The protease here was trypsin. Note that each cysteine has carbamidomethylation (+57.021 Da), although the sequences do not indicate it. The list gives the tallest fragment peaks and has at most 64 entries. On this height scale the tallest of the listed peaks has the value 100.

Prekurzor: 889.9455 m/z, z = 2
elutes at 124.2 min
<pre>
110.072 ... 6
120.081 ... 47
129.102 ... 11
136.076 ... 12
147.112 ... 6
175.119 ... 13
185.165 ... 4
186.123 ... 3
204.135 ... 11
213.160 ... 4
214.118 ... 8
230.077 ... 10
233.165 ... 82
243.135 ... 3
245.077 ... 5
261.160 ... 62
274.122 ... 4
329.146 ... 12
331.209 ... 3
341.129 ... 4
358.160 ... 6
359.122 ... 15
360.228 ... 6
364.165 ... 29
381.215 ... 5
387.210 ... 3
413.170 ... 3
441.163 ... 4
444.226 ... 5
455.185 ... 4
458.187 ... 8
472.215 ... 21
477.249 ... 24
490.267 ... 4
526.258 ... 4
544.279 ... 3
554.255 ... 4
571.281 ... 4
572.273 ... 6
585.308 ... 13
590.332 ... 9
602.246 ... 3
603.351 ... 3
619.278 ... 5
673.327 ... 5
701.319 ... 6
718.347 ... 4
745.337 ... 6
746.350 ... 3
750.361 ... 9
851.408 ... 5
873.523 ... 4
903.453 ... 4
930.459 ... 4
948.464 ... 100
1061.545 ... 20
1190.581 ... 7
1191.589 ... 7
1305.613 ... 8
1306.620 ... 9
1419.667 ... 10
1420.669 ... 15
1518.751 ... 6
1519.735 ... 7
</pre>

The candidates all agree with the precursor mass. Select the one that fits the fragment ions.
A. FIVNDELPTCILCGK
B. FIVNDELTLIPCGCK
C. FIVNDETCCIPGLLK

A, sequence FIVNDELPTCILCGK. Matched b and y ions stand at 16 for A, 11 for B and 9 for C.

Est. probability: 99%
Assignments:
* 120.081 = imm. F
* 129.102 = y1-H2O
* 147.112 = y1
* 185.165 = internal IV-CO
* 186.123 = y2-H2O
* 204.135 = y2
* 213.160 = internal IV
* 214.118 = internal VN
* 230.077 = internal ND
* 233.165 = a2
* 243.135 = internal EL
* 245.077 = internal DE
* 261.160 = b2
* 274.122 = internal CI
* 329.146 = internal VND
* 358.160 = internal DEL
* 359.122 = internal NDE
* 360.228 = b3
* 364.165 = y3
* 444.226 = internal ILCG
* 458.187 = internal VNDE
* 477.249 = y4
* 571.281 = b5-H2O
* 572.273 = b5-NH3
* 585.308 = internal PTCIL
* 590.332 = y5
* 701.319 = b6-NH3
* 718.347 = b6
* 745.337 = internal PTCILC
* 750.361 = y6
* 851.408 = y7
* 930.459 = y8-H2O
* 948.464 = y8
* 1061.545 = y9
* 1190.581 = y10
* 1191.589 = y10 isotope
* 1305.613 = y11
* 1306.620 = y11 isotope
* 1419.667 = y12
* 1420.669 = y12 isotope
* 1518.751 = y13